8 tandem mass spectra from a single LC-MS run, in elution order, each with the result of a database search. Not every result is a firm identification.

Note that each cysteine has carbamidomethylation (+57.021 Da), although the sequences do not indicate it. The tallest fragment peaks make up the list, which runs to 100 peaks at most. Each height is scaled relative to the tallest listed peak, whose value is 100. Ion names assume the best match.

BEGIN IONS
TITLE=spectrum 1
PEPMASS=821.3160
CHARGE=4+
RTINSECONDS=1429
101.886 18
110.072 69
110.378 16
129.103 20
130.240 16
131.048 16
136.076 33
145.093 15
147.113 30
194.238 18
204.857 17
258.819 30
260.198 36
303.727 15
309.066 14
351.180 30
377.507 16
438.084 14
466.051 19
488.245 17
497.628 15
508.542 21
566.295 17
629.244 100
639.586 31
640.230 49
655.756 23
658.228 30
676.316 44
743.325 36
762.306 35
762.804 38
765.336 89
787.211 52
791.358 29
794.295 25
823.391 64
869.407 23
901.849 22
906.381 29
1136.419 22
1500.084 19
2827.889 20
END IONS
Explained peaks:
mz,ion
147.113,y1
260.198,y2
676.316,y6
906.381,y8
1136.419,y10
351.180,b3
488.245,b4
762.306,b14²⁺
508.542,b14³⁺
129.103,y1-H2O
110.072,immonium H
136.076,immonium Y
762.804,b14²⁺ isotope
Rank 1: VNHHQDGSHGHDSDYDNNDDDDDGDEDLK as its M+2 isotope
Confidence in the match: probable, 85%
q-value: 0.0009 | Protein match: Lon protease homolog 2, peroxisomal (CAALFM_C305360CA, Q59YV0) | Residues: 482-510

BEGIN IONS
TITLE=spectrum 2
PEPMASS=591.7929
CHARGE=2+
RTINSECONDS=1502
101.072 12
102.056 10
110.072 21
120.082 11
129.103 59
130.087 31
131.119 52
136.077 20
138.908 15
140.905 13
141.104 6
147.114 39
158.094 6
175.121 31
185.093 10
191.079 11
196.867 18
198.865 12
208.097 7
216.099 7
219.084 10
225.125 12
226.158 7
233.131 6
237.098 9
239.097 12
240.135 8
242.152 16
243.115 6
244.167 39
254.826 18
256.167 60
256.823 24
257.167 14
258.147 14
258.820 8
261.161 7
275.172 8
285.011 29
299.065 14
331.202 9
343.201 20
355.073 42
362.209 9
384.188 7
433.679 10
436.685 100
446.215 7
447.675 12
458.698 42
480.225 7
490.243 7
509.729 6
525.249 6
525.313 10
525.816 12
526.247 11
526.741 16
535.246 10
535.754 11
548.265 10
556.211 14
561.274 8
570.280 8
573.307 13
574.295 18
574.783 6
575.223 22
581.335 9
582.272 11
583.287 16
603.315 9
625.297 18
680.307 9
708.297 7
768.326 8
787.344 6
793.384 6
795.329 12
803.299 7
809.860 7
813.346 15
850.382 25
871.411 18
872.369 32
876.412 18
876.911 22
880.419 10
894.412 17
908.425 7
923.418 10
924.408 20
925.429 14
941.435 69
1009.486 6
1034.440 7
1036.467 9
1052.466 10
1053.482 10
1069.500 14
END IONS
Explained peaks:
mz,ion
147.114,y1
275.172,y2
362.209,y3
941.435,y8
1069.500,y9
535.246,y9²⁺
242.152,b2
708.297,b6
908.425,b8
1036.467,b9
129.103,y1-H2O
130.087,y1-NH3
258.147,y2-NH3
923.418,y8-H2O
924.408,y8-NH3
1052.466,y9-NH3
526.247,y9-H2O²⁺
526.741,y9-NH3²⁺
225.125,b2-NH3
880.419,a8
583.287,p-NH3²⁺
101.072,immonium Q
Rank 1: LQSNNELSQK and a sodium ion in place of a proton (+21.982 Da), position not fixed by the fragments
Confidence in the match: probable, 90%
Protein match: V-type ATPase assembly factor PKR1 (CAALFM_CR03430WA, A0A1D8PSF9) | Residues: 73-82

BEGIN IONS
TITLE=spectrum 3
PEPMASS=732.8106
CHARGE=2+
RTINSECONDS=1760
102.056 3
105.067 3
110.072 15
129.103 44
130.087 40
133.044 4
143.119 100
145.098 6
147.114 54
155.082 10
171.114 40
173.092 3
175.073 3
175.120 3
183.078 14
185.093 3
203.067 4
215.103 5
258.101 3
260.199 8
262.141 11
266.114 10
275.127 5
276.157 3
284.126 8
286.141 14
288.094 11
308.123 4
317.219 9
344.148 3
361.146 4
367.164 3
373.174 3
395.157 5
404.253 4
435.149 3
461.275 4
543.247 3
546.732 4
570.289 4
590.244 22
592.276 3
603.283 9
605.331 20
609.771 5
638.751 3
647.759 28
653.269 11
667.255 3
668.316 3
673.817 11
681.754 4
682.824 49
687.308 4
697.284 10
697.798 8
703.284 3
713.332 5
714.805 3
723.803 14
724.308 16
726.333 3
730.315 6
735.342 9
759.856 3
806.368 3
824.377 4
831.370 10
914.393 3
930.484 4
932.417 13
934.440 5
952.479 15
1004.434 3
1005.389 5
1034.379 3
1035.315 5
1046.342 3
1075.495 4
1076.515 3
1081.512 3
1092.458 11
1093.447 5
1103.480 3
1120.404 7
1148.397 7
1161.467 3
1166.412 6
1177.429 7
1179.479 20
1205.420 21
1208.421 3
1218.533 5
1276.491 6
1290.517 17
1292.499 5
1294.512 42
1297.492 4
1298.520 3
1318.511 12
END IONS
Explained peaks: -
Rank 1: none found

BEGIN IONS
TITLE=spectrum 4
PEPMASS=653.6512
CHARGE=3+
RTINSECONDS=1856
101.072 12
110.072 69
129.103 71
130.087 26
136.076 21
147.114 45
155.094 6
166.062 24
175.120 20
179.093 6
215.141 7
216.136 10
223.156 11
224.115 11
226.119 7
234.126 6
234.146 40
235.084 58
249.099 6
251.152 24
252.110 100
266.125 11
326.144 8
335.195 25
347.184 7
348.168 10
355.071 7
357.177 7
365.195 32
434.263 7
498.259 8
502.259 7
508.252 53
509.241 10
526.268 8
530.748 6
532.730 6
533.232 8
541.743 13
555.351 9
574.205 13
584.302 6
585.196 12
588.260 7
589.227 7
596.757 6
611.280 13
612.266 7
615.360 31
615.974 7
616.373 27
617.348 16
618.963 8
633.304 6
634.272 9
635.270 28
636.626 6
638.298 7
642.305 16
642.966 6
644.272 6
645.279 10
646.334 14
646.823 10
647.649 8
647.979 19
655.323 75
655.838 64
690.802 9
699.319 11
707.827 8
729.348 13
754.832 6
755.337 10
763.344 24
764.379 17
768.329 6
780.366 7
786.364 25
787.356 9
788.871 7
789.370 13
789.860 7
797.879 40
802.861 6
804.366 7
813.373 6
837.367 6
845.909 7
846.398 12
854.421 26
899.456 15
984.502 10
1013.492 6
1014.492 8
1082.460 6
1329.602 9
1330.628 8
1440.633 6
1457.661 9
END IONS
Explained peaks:
mz,ion
147.114,y1
234.146,y2
335.195,y3
434.263,y4
786.364,y7
899.456,y8
1013.492,y9
729.348,y13²⁺
797.879,y14²⁺
854.421,y15²⁺
252.110,b2
365.195,b3
502.259,b4
530.748,b9²⁺
763.344,b13²⁺
129.103,y1-H2O
130.087,y1-NH3
216.136,y2-H2O
788.871,y14-H2O²⁺
789.370,y14-NH3²⁺
845.909,y15-NH3²⁺
235.084,b2-NH3
347.184,b3-H2O
348.168,b3-NH3
357.177,b6-H2O²⁺
690.802,b12-NH3²⁺
754.832,b13-NH3²⁺
804.366,b14-NH3²⁺
224.115,a2
647.649,p-H2O³⁺
647.979,p-NH3³⁺
223.156,internal-HL-CO
251.152,internal-HL
266.125,internal-HQ
101.072,immonium Q
110.072,immonium H
755.337,b13-NH3²⁺ isotope
Rank 1: NHLHQTNTNISDQVTSK, carrying a sodium ion in place of a proton (+21.982 Da) at an undetermined site
Confidence in the match: probable, 90%
Protein match: Regulator of phospholipase D SRF1 (CAALFM_C301690WA, A0A1D8PJA1) | Residues: 77-93

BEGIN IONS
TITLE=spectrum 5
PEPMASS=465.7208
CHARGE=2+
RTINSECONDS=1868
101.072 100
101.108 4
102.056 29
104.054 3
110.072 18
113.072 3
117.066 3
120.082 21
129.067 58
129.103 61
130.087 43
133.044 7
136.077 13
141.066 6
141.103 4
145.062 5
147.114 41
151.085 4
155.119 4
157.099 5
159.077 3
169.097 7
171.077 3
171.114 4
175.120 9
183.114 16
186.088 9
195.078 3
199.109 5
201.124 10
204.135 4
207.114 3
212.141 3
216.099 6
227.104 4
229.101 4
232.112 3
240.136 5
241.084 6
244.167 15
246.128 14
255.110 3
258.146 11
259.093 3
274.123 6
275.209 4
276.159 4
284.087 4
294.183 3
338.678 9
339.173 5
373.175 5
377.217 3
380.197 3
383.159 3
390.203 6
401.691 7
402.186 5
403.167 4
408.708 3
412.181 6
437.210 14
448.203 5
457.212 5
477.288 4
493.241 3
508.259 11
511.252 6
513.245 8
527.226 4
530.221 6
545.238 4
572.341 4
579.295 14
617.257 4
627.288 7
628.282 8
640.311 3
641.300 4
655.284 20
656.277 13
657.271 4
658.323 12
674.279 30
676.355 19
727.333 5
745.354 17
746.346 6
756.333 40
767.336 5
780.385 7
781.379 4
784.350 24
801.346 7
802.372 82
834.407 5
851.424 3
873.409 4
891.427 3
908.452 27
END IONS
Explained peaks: -
Rank 1: no peptide assigned

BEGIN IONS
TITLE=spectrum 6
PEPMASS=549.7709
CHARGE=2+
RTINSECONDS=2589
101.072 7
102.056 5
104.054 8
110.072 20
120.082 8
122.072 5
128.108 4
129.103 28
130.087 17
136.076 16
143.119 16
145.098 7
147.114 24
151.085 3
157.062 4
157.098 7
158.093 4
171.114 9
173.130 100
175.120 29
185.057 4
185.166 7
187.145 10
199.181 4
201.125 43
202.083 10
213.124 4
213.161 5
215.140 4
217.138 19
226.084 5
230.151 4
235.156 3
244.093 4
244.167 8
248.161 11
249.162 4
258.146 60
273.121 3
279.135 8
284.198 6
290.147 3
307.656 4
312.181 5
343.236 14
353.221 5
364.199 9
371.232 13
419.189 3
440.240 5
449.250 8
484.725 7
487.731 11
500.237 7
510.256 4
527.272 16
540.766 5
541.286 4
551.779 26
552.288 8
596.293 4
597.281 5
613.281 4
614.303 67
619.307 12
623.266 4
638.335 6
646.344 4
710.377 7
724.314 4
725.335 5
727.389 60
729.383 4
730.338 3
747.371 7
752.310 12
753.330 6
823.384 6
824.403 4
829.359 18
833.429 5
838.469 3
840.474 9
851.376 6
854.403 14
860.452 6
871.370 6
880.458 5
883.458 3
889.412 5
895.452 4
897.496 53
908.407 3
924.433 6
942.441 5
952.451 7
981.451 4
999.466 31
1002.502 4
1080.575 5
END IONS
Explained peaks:
mz,ion
147.114,y1
248.161,y2
829.359,y7
942.441,y8
999.466,y9
500.237,y9²⁺
157.098,b2
371.232,b4
623.266,b6
752.310,b7
851.376,b8
130.087,y1-NH3
230.151,y2-H2O
924.433,y8-H2O
981.451,y9-H2O
353.221,b4-H2O
129.103,a2
343.236,a4
724.314,a7
823.384,a8
540.766,p-H2O²⁺
102.056,immonium E
Rank 1: VGLTDDEVTK plus a sodium ion in place of a proton (+21.982 Da), site not determined
Confidence in the match: probable, 90%

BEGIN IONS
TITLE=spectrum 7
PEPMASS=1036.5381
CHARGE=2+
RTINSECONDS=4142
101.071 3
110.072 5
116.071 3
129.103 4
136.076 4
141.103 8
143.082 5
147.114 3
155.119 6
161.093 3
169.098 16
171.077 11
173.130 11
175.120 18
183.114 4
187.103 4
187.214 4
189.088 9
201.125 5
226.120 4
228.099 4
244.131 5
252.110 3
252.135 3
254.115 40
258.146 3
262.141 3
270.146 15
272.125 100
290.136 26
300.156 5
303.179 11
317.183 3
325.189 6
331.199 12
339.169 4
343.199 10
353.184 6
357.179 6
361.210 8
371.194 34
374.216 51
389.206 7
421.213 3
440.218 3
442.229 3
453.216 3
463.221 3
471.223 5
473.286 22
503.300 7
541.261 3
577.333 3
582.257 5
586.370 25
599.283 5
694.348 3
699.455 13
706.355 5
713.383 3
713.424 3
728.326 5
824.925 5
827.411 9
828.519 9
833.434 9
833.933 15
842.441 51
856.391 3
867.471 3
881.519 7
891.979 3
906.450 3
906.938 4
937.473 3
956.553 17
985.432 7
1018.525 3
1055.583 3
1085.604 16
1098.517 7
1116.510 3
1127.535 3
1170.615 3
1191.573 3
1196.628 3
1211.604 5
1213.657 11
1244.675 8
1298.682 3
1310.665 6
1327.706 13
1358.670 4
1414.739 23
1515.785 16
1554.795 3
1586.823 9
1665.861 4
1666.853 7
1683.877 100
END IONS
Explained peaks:
mz,ion
175.120,y1
303.179,y2
374.216,y3
473.286,y4
586.370,y5
699.455,y6
956.553,y8
1085.604,y9
1213.657,y10
1327.706,y11
1414.739,y12
1515.785,y13
1586.823,y14
1683.877,y15
842.441,y15²⁺
891.979,y16²⁺
189.088,b2
290.136,b3
389.206,b4
1196.628,y10-NH3
1665.861,y15-H2O
1666.853,y15-NH3
833.434,y15-H2O²⁺
833.933,y15-NH3²⁺
171.077,b2-H2O
272.125,b3-H2O
371.194,b4-H2O
1098.517,b11-H2O
161.093,a2
262.141,a3
361.210,a4
141.103,internal-PA-CO
169.098,internal-PA
173.130,internal-TV-CO
183.114,internal-TV-H2O
201.125,internal-TV
252.135,internal-PAT-H2O
270.146,internal-PAT
357.179,internal-PATS
471.223,internal-PATSN
599.283,internal-PATSNQ
101.071,immonium Q
Rank 1: TSTVPATSNQEQEILVAQR
Confidence in the match: confident, 99%
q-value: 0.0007 | Protein match: Uncharacterized protein (CAALFM_C201690WA, Q5ALU6) | Residues: 32-50 | Specificity: one end was not made by the enzyme

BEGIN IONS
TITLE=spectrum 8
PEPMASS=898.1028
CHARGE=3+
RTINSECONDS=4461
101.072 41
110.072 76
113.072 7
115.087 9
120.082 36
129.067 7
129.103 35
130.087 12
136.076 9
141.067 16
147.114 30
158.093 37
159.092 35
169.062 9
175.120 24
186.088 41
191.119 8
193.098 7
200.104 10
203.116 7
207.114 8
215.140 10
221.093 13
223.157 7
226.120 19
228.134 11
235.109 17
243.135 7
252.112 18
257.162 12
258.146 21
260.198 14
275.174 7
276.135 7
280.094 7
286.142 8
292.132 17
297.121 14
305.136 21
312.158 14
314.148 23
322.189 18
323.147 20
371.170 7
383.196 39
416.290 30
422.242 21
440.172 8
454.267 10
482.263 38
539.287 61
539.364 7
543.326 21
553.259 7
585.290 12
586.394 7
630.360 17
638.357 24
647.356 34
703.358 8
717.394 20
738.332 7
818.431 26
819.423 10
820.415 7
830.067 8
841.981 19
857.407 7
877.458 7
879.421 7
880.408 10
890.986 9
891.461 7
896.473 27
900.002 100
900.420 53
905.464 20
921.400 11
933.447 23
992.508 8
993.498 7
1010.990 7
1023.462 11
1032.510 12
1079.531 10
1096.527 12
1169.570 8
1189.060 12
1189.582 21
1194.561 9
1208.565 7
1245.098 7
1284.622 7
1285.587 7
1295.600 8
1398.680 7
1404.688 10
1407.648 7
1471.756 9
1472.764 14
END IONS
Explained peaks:
mz,ion
147.114,y1
275.174,y2
422.242,y3
647.356,y5
818.431,y7
933.447,y8
1032.510,y9
1169.570,y10
585.290,y10²⁺
1284.622,y11
820.415,y14²⁺
1010.990,y17²⁺
1096.527,y19²⁺
1189.060,y21²⁺
186.088,b2
314.148,b3
371.170,b4
879.421,b16²⁺
1208.565,b22²⁺
129.103,y1-H2O
130.087,y1-NH3
257.162,y2-H2O
258.146,y2-NH3
169.062,b2-NH3
297.121,b3-NH3
158.093,a2
440.172,internal-GNMH
101.072,immonium Q
110.072,immonium H
120.082,immonium F
Rank 1: NAQGQGNMHIIEIDHVDGNPQFQK as its M+2 isotope
Confidence in the match: confident, 99%
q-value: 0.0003 | Protein match: Clathrin heavy chain (CHC1, A0A1D8PPS9) | Residues: 225-248

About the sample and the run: The material is from Candida albicans. Conditions of this sample: material: isolated mitochondria; extract: FASP trypsin digest. Enzyme used for proteolysis: trypsin. The instrument in this experiment was LTQ Orbitrap Elite; ions were fragmented by HCD.